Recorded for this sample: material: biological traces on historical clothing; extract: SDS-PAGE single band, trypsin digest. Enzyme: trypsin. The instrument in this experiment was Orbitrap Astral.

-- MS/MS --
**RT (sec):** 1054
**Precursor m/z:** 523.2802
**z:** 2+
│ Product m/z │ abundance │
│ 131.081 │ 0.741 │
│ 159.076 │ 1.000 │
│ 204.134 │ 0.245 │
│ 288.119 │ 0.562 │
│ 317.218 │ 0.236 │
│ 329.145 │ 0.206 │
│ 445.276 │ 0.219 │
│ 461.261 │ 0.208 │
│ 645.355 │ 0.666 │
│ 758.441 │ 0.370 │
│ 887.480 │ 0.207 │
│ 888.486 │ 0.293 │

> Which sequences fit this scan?
SAELAEQLGK (99%)

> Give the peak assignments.
159.076 = b2, 131.081 = a2, 645.355 = y6, 288.119 = b3, 758.441 = y7, 204.134 = y2, 317.218 = y3, 445.276 = y4, 887.480 = y8, 329.145 = int AEQ

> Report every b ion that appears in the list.
b2 and b3.

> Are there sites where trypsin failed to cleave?
None present.

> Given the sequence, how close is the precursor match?
The mass error is +0.7 ppm, as the calculated m/z is 523.2798.

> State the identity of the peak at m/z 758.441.
m/z 758.441 is assigned as y7, that is, the last 7 residues (LAEQLGK), charge 1+.